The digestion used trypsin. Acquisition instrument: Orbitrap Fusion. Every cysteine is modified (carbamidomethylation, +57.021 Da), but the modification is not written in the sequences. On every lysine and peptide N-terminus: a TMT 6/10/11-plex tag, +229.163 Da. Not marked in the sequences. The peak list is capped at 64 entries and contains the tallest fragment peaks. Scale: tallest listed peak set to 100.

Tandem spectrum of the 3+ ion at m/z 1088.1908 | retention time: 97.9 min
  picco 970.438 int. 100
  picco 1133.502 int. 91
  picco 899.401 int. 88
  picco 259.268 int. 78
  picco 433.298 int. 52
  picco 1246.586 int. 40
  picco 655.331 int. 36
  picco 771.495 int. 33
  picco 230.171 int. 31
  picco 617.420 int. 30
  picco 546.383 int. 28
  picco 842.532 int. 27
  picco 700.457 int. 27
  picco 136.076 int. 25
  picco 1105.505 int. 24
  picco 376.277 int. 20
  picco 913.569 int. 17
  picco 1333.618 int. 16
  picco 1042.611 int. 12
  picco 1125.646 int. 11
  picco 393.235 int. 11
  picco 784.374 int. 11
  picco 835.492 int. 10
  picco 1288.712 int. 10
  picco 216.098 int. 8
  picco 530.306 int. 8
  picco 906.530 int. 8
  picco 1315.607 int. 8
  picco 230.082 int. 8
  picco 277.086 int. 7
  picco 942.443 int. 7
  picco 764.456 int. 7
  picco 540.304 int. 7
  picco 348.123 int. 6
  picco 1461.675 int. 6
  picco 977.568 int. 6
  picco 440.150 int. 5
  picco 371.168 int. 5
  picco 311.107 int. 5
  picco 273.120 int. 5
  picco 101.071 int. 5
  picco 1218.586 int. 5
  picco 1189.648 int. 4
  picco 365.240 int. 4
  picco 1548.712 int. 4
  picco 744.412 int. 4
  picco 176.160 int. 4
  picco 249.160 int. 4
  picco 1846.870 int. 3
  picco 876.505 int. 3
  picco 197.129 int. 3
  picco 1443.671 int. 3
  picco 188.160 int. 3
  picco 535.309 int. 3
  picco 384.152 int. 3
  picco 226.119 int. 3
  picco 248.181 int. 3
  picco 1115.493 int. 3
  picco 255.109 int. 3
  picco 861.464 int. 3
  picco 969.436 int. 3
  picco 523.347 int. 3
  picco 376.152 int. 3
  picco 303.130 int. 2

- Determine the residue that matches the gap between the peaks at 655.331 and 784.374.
  The observed gap, 129.043, agrees with the residue mass of glutamate (E), 129.043.

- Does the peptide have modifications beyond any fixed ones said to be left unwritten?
  Yes. Mods: oxidation on M16 and oxidation on M21.

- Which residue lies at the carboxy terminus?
  K, that is, lysine.

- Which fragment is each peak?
  970.438: b6
1133.502: b7
899.401: b5
433.298: y2
1246.586: b8
655.331: b3
771.495: y6-CH4SO
230.171: tag ion
617.420: y4
546.383: y3
842.532: y7-CH4SO
700.457: y5-CH4SO
136.076: Y immonium
1105.505: a7
376.277: y1
913.569: y8-CH4SO
1333.618: b9
1042.611: y9-CH4SO
393.235: b1
784.374: b4
835.492: y6
216.098: internal-SQ
906.530: y7
1315.607: b9-H2O
277.086: internal-M(+15.99)E
942.443: a6
764.456: y5
540.304: b2
348.123: internal-M(+15.99)EA
1461.675: b10
977.568: y8
440.150: internal-YM(+15.99)E
311.107: internal-YM(+15.99)
273.120: internal-QSG
101.071: Q immonium
1218.586: a8
1189.648: y10-CH4SO
365.240: a1
1548.712: b11
1846.870: b14
1443.671: b10-H2O
1115.493: b7-H2O
255.109: internal-QSG-H2O
303.130: internal-SQS

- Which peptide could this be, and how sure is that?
  YFDEDAYLSQSGQLYM(+15.99)EAAAM(+15.99)ALGK (prob. 0.99)

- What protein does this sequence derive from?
  Asparagine--tRNA ligase (asnS, P39772), residues 173 to 197.